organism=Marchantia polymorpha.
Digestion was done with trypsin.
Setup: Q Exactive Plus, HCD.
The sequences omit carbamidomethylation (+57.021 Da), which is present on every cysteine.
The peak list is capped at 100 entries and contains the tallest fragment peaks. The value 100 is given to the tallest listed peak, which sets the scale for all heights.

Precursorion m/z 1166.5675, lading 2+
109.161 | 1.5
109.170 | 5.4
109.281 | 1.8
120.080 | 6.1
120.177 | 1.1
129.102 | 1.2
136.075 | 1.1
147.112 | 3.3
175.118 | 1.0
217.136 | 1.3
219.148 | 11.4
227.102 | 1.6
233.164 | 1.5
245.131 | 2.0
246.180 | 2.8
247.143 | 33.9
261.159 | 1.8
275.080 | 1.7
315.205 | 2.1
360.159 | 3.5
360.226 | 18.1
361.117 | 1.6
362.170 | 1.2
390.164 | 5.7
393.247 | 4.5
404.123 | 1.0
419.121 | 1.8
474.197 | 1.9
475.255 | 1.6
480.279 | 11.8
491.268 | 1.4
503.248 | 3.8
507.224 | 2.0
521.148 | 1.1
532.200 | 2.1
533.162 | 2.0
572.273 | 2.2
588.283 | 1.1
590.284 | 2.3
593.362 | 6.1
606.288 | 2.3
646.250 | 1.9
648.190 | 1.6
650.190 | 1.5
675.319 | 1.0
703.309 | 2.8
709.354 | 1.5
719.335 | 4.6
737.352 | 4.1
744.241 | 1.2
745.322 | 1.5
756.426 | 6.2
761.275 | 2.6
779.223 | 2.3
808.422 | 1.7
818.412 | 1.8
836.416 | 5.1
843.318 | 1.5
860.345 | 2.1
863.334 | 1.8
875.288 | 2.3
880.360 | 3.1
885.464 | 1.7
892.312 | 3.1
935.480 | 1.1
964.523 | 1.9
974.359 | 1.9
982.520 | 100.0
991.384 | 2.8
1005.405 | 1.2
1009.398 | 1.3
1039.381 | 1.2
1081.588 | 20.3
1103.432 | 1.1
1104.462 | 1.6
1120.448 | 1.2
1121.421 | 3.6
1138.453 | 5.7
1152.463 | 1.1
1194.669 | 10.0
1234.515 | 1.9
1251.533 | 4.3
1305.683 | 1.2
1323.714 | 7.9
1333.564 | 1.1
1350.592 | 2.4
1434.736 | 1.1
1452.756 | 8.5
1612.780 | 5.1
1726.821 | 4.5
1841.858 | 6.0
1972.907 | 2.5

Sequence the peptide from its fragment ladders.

For precursor m/z 1166.5675 and charge 2+: neutral mass 2331.120 Da.

The y ladder begins at 19.018 (water plus a proton) and is read from the C-terminus:
y1 147.112: +128.094 = K
y2 246.180: +99.068 = V
y3 393.247: +147.067 = F
y4 480.279: +87.032 = S
y5 593.362: +113.083 = L/I
y6 756.426: +163.064 = Y
y7 885.464: +129.038 = E
y8 982.520: +97.056 = P
y9 1081.588: +99.068 = V
y10 1194.669: +113.081 = L/I
y11 1323.714: +129.045 = E
y12 1452.756: +129.042 = E
y13 1612.780: +160.024 = C(+57.02)
y14 1726.821: +114.041 = N
y15 1841.858: +115.037 = D
y16 1972.907: +131.049 = M
Delta (MH+ - last y): 359.22 = an unread stretch

b ions, from the N-terminus, starting at a proton (1.007):
b2 247.143: +246.136 = a gap consistent with F + V
b3 360.226: +113.083 = L/I
b4 491.268: +131.042 = M
b5 606.288: +115.020 = D
b7 880.360: +274.072 = a gap consistent with C(+57.02) + N
b8 1009.398: +129.038 = E
b9 1138.453: +129.055 = E
b10 1251.533: +113.080 = L/I
b11 1350.592: +99.059 = V

Combined: [246.136]LMDNCEELVPEYLSFVK. These steps give only the mass of each gap. Each L may be isoleucine.

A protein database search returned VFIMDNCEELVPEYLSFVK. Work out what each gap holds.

246.136 Da is VF, whose residues add up to 246.137.
Total: 2331.117 Da calculated, 2331.120 Da from the precursor.

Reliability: confident
Ion assignments: {"982.52": "y8", "247.14": "b2", "1081.59": "y9", "360.23": "b3", "480.28": "y4", "219.15": "a2", "1194.67": "y10", "1452.76": "y12", "1323.71": "y11", "756.43": "y6", "593.36": "y5", "120.08": "F immonium", "1841.86": "y15", "390.16": "internal PEY", "1138.45": "b9", "1612.78": "y13", "1726.82": "y14", "393.25": "y3", "1251.53": "b10", "503.25": "internal PEYL", "1121.42": "b9-NH3", "360.16": "internal IMD", "147.11": "y1", "880.36": "b7", "246.18": "y2", "703.31": "b6-NH3", "1972.91": "y16", "1350.59": "b11", "606.29": "b5", "532.20": "internal CEEL", "507.22": "internal FIMD", "533.16": "internal NCEE", "245.13": "internal IM", "474.20": "internal IMDN", "1234.52": "b10-NH3", "863.33": "b7-NH3", "261.16": "internal FI", "419.12": "internal CEE", "885.46": "y7", "275.08": "internal NC", "361.12": "internal MDN", "227.10": "internal PE", "233.16": "internal FI-CO", "491.27": "b4", "217.14": "internal IM-CO", "1009.40": "b8", "1120.45": "b9-H2O", "129.10": "y1-H2O", "1434.74": "y12-H2O", "588.28": "b5-H2O", "1333.56": "b11-NH3", "136.08": "Y immonium", "521.15": "internal MDNC", "404.12": "internal NCE"}